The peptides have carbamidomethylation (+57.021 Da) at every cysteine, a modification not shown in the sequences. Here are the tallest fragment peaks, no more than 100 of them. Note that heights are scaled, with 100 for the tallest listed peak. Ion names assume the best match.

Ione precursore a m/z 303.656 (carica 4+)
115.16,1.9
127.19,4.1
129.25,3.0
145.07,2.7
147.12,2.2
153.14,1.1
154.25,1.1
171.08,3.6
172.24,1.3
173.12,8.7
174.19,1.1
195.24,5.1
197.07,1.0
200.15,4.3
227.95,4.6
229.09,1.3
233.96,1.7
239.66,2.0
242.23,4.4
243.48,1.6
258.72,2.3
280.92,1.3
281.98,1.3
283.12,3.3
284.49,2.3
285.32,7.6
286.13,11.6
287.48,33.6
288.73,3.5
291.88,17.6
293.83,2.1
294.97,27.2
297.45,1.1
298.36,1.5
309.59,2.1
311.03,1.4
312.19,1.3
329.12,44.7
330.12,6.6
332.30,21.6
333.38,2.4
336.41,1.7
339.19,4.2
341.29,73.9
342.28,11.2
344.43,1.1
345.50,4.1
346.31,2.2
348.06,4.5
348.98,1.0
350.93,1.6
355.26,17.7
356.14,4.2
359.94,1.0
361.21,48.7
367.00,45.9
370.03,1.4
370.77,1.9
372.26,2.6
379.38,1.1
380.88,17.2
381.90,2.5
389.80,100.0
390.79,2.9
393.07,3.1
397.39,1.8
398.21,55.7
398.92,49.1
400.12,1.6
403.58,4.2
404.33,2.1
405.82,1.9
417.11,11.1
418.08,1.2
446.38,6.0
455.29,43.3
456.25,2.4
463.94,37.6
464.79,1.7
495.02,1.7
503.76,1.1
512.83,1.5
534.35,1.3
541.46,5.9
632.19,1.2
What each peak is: y1 +K at 147.12; y5^2 at 341.29; y6^2 +N at 398.21; y7^2 +M at 463.94; y9^3 +GD at 367.00; b2 +IG at 171.08; b3 +D at 286.13; b4 +M at 417.11; b4 isotope at 418.08
Assignment: IGDMNFHLHK - very high, 99%
Formula: C54H82N16O14S; Calculated monoisotopic mass: 1210.5917 Da; Bonds covered: 6 of 9; Order not fixed by the main ion series: F6-H9

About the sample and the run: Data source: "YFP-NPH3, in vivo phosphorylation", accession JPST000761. The sample is from Arabidopsis thaliana. Sample details: genotype: transgenic YFP-NPH3; extract: GFP-Trap immunoprecipitate. Proteins were proteolysed with trypsin. The instrument used was LTQ Orbitrap. Fragments were measured at unit resolution, so match them within 0.5 m/z.